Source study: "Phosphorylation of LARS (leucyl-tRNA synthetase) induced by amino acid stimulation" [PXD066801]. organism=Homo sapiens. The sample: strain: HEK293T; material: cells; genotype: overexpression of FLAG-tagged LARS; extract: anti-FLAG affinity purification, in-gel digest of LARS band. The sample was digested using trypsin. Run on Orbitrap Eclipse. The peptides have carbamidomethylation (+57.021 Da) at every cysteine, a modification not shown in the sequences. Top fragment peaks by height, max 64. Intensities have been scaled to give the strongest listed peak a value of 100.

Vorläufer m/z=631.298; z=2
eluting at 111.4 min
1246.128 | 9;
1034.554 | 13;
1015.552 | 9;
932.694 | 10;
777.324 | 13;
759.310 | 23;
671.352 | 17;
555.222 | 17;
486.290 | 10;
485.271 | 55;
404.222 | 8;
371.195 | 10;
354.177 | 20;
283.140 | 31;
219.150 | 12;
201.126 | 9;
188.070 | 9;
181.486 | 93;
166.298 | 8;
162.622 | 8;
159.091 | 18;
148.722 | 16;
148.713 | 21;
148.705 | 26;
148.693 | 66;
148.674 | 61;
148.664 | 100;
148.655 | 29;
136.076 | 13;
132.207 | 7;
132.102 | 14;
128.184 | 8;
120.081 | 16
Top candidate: ETCSLWPGQAL (0.80) or anything else (0.20)
Measured neutral mass: 1260.581 Da
Ion assignments: y5+ 485.271, b6-H2O+ 759.310, immonium W 159.091, y6+ 671.352, y1+ 132.102, b6+ 777.324, y4-NH3+ 371.195